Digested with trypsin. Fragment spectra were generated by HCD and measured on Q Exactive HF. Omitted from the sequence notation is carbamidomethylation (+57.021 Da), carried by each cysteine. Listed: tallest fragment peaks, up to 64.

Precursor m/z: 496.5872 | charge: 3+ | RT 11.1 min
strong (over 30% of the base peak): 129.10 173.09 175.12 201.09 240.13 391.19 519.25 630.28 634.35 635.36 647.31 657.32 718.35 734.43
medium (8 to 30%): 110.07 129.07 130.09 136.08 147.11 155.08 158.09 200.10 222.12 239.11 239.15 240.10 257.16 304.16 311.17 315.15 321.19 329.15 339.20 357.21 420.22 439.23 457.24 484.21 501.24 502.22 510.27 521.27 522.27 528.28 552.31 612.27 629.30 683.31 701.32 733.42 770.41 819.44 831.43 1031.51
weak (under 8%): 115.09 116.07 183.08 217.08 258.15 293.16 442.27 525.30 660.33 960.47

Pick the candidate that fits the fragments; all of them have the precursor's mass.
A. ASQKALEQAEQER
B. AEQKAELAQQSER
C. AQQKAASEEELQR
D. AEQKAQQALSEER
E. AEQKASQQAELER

AEQKAELAQQSER, option B.

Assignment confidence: 99%
Fragment annotation: y1 at 175.12 | y2 at 304.16 | y3 at 391.19 | y4 at 519.25 | y5 at 647.31 | y6 at 718.35 | y7 at 831.43 | y8 at 960.47 | y9 at 1031.51 | b2 at 201.09 | b3 at 329.15 | b4 at 457.24 | b5 at 528.28 | b6 at 657.32 | b7 at 770.41 | y1-NH3 at 158.09 | y4-H2O at 501.24 | y4-NH3 at 502.22 | y5-H2O at 629.30 | y5-NH3 at 630.28 | y5-H2O++ at 315.15 | y6-NH3 at 701.32 | b2-H2O at 183.08 | b4-H2O at 439.23 | b5-H2O at 510.27 | a2 at 173.09 | int. AQ at 200.10 | int. SE at 217.08 | int. QK at 257.16 | int. KAEL at 442.27